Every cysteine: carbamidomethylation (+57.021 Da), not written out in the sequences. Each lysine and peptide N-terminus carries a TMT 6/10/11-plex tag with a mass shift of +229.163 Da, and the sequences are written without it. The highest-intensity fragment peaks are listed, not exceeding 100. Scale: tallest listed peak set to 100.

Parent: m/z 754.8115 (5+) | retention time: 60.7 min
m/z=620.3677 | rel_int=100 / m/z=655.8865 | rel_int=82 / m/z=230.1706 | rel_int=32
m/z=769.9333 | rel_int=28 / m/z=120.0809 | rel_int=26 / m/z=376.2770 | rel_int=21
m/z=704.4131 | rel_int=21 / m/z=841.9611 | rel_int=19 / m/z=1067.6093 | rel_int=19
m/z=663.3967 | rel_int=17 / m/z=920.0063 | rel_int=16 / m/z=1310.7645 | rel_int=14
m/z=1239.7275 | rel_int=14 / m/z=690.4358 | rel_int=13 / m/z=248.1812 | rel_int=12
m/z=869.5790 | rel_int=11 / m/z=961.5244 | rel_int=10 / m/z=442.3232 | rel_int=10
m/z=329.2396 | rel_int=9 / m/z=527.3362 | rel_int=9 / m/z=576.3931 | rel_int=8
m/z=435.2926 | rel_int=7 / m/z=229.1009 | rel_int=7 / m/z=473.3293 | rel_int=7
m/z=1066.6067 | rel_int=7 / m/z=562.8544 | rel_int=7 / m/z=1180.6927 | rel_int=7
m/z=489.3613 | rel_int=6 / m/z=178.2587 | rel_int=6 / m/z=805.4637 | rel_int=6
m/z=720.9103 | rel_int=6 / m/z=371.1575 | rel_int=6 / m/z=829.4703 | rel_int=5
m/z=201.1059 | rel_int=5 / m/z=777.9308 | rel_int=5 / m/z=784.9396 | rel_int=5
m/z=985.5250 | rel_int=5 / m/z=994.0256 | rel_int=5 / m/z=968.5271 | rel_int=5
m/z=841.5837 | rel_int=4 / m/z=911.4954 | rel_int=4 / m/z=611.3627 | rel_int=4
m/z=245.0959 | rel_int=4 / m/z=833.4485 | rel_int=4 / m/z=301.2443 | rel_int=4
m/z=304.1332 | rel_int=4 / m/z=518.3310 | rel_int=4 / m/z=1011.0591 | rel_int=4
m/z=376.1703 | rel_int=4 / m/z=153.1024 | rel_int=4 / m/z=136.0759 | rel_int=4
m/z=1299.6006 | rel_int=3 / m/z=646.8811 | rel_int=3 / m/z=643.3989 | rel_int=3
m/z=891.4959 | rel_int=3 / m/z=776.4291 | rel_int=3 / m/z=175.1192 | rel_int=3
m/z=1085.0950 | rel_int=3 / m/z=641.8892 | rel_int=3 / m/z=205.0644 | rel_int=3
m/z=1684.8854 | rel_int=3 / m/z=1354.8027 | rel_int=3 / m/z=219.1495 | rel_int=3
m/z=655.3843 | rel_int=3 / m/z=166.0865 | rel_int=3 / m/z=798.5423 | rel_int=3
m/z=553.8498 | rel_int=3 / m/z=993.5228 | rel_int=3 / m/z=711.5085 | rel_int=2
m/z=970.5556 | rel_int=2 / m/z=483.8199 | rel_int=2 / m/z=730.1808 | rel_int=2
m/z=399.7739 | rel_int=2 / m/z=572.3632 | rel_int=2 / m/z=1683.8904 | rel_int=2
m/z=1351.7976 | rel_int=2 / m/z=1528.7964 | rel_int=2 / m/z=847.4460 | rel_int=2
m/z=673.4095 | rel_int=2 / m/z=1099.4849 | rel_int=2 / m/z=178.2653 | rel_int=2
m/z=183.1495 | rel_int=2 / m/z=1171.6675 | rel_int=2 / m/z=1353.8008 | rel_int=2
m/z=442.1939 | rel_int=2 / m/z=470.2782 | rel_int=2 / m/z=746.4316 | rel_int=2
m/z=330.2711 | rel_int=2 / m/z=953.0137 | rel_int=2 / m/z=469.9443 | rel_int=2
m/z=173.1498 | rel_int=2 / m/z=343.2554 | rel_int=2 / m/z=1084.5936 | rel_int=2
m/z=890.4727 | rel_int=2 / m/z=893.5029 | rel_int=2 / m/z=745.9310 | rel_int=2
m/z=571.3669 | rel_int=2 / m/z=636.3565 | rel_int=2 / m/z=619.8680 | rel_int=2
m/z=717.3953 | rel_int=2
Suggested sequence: RVIISAPSADAPM(+15.99)FVMGVNQDKYDNSLK (confidence 0.60) or RVIISAPSADAPMFVM(+15.99)GVNQDKYDNSLK (confidence 0.35)
Peak assignments under the best match: y1 (376.28), y2 (489.36), y3 (576.39), y4 (690.44), y5 (805.46), y6 (968.53), y7++ (663.40), y8++ (720.91), y9++ (784.94), y10++ (841.96), y11++ (891.50), y12++ (920.01), y13++ (985.53), b4 (711.51), b5 (798.54), b5++ (399.77), b6 (869.58), b6++ (435.29), b7++ (483.82), b8++ (527.34), b9++ (562.85), b10 (1239.73), b10++ (620.37), b11 (1310.76), b11++ (655.89), b12++ (704.41), b13++ (777.93), y4-NH3 (673.41), y9-NH3++ (776.43), y10-NH3++ (833.45), y12-NH3++ (911.50), b8-H2O++ (518.33), b9-H2O++ (553.85), b10-H2O++ (611.36), b11-H2O++ (646.88), b14-NH3 (1684.89), a6 (841.58), internal PM(+15.99) (245.10), internal PSAD (371.16), internal PSADA (442.19), internal DKY (636.36), F immonium (120.08), Y immonium (136.08), tag ion (230.17)

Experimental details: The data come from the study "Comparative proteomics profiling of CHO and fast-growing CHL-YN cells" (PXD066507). Species of origin: Cricetulus griseus. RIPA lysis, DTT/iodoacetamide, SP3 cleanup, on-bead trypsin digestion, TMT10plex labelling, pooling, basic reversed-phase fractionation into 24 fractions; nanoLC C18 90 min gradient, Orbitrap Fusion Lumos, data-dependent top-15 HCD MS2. The peptides come from proteins digested with trypsin. Data were collected with HCD fragmentation on Orbitrap Fusion Lumos.